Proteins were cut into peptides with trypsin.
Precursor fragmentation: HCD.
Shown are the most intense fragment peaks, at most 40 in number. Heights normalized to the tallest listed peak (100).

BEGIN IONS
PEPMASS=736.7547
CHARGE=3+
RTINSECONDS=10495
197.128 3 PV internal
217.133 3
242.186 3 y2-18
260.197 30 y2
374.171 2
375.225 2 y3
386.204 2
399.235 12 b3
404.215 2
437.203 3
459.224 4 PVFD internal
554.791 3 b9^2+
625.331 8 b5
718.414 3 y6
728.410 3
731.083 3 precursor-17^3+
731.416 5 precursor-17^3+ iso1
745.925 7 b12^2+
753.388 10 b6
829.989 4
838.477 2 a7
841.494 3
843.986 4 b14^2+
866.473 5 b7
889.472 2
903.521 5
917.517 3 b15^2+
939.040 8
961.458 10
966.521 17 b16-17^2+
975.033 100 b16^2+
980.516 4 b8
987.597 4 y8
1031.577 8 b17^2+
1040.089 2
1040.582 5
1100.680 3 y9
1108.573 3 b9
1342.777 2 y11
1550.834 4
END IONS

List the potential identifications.
RIEPEQLNQLLRPVFDLK
How sure: 99%
Next best: none

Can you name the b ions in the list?
b3, b5, b6, b7, b8, b9, b12, b14, b15, b16 and b17.